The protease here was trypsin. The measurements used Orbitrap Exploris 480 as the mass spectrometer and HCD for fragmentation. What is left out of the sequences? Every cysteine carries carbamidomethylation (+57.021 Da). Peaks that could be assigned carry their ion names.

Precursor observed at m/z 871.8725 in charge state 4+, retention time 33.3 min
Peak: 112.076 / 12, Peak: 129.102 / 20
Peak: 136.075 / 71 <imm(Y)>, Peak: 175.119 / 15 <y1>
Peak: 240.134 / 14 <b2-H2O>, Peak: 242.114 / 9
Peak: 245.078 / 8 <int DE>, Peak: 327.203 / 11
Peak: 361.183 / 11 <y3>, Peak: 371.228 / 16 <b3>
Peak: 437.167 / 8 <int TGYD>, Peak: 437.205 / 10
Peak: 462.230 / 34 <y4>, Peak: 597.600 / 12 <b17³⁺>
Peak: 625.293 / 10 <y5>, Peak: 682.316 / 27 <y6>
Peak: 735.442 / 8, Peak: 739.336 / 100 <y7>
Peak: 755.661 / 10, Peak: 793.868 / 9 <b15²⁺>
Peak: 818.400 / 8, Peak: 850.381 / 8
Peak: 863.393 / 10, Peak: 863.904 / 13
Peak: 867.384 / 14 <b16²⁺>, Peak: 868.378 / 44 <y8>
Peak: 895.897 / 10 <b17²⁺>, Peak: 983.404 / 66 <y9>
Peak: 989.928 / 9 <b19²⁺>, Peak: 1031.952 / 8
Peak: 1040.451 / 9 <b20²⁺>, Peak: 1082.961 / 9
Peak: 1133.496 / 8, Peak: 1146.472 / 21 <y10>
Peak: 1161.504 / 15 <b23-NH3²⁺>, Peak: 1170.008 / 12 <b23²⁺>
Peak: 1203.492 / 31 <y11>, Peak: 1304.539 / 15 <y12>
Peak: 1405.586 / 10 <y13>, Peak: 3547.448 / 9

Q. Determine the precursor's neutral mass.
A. Computed: 3483.461 Da. Method: (m/z − 1.00728) × 4.

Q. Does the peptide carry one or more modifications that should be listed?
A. Yes, as follows: oxidation on M16.

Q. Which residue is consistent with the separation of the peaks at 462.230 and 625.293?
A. It works out to 163.063, which fits tyrosine (Y) (residue mass 163.063).

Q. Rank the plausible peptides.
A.
* EKLPGHHDQSGQSQGM[Oxidation]GMGTTTGYDEGGYTGER | fairly confident

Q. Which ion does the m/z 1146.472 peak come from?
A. The peak at m/z 1146.472 belongs to y10, i.e. the last 10 residues (YDEGGYTGER), charge 1+.

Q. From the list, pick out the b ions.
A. b3, b15, b16, b17, b19, b20 and b23.

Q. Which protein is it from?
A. (rape) hypothetical protein (DARMORV10_A09P10080.1, A0A816NPL7, Brassica napus), residues 127 to 159 (shared; other genes: 1).

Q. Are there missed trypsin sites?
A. 1, namely after K2.